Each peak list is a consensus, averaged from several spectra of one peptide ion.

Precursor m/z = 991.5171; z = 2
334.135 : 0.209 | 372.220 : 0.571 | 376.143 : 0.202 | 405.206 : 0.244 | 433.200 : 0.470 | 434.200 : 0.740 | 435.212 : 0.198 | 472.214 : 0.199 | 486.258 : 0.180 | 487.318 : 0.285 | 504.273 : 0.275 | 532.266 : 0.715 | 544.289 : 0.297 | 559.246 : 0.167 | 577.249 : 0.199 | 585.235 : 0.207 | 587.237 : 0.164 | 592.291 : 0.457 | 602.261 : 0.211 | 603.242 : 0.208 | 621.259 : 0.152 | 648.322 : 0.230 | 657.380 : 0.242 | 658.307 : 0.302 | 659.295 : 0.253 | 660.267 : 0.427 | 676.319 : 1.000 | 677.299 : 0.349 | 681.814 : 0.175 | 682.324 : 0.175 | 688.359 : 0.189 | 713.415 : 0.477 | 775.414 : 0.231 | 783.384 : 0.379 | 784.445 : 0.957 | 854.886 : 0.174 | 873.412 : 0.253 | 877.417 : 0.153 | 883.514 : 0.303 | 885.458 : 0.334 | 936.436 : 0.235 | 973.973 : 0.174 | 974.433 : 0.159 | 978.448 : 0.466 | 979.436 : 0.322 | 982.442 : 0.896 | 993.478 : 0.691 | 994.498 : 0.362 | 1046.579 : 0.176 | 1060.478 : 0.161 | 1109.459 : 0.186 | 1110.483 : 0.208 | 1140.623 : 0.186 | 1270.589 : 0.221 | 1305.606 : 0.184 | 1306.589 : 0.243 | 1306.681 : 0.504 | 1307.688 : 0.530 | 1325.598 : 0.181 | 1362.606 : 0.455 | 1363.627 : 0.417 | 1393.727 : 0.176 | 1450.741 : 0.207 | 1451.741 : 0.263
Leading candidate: FADVVGSPYYVAPEVLQK (prob. 0.99)
Chemical formula: C94H140N20O27
Fragment annotation: 487.318 y4, 713.415 y6, 784.445 y7, 883.514 y8, 1046.579 y9, 1306.681 y11, 1393.727 y12, 1450.741 y13, 775.414 y14^2+, 334.135 b3, 433.200 b4, 532.266 b5, 676.319 b7, 936.436 b9, 688.359 y12-H2O^2+, 658.307 b7-H2O, 405.206 a4, 504.273 a5, 648.322 a7, 1307.688 y11 isotope, 1451.741 y13 isotope

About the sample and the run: Biological source: Zea mays. Fragment ions were generated by CID.